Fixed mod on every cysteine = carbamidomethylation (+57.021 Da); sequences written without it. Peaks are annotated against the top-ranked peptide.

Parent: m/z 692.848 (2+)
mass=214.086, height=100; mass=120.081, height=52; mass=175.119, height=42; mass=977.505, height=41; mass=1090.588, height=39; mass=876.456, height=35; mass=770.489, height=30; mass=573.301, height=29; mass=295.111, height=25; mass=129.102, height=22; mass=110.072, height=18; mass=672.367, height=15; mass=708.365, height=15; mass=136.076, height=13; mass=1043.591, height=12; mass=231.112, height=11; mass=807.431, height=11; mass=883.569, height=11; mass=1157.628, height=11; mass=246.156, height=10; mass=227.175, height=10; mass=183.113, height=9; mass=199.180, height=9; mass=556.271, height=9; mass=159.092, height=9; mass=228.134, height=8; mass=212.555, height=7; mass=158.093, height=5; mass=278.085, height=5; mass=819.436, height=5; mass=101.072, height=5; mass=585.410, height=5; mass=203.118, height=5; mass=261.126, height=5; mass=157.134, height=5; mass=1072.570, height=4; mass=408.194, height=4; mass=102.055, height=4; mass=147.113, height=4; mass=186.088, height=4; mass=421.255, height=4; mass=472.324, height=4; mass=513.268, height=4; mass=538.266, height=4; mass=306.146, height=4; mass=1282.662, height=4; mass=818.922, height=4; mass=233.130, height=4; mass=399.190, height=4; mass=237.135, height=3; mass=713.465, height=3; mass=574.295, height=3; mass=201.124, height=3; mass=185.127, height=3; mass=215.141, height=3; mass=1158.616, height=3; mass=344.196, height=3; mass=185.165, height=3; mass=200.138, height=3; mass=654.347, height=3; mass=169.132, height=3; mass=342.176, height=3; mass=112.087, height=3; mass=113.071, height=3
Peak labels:
- y1 +R, 175.119
- y5, 573.301
- y6 +V, 672.367
- y7 +F, 819.436
- y8 +G, 876.456
- y9 +T, 977.505
- y10 +L, 1090.588
- b2 +FM[Oxidation], 295.111
- b3 +L, 408.194
- y1-NH3, 158.093
- y5-NH3, 556.271
- y10-H2O, 1072.570
- b2-CH4SO, 231.112
- b3-CH4SO, 344.196
- internal LT, 215.141
- internal M[Oxidation]L-CO, 233.130
- internal M[Oxidation]L, 261.126
- internal TGF, 306.146
- internal PTAE, 399.190
- imm E, 102.055
- imm R-NH3, 112.087
- imm F, 120.081
Rank 1: FM[Oxidation]LTGFVPTAER [firm]
PTMs: oxidation on M2
Theoretical neutral mass: 1383.6857 Da
Explained intensity: 46%
Backbone bonds with an ion: 7 of 11
Precursor neutral mass: 1383.681 Da
Looks chimeric with: INNCLGQILLAR/2 at m/z 692.89, with b2 228.134, y2 246.156, b3 342.176, y4 472.324, y5 585.410, y6 713.465, y7 770.489, y8 883.569

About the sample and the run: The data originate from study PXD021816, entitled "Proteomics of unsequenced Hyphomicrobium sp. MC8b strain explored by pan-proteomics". Material from Hyphomicrobium sp. MC8b was analysed. Sample details: strain: MC8b; material: cells; medium: mineral minimal medium; time: exponential phase; genome: PRJEB40967. Proteolysis was carried out with trypsin. Mass spectrometer used: Q Exactive HF.